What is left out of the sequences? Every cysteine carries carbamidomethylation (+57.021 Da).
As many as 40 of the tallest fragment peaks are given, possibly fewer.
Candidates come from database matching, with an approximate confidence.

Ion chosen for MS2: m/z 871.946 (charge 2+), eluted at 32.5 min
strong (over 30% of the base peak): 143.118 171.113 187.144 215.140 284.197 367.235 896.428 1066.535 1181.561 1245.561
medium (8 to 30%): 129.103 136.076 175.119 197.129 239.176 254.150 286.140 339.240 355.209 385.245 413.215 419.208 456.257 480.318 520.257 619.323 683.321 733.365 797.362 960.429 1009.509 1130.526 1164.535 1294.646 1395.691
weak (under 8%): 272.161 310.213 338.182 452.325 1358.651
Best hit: GLLTIN[Deamidated]GIYNYTPM[Oxidation]R (very high, 99%)
Mods: deamidation on N6 and oxidation on M14; Monoisotopic mass: 1741.8709 Da; Bonds covered: 11 of 14; Taxon: Nitrospira moscoviensis; Order not shown by the fragments: G1-L2, G7-I8, P13-M14
Fragment ions:
136.076 immonium Y
143.118 a2
171.113 b2
175.119 y1
187.144 LT-CO internal
197.129 LT-H2O internal
215.140 LT internal
284.197 b3
286.140 IN[Deamidated]G internal
355.209 y3-CH4SO
367.235 b4-H2O
385.245 b4
419.208 y3
456.257 y4-CH4SO
480.318 b5-H2O
520.257 y4
619.323 y5-CH4SO
683.321 y5
733.365 y6-CH4SO
797.362 y6
896.428 y7-CH4SO
960.429 y7
1009.509 y8-CH4SO
1066.535 y9-CH4SO
1130.526 y9
1181.561 y10-CH4SO
1245.561 y10
1294.646 y11-CH4SO
1358.651 y11
1395.691 y12-CH4SO

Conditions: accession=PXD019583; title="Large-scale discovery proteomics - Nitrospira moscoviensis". The sample under study is from Nitrospira moscoviensis. Protease for the digest: trypsin. The instrument in this experiment was Q Exactive.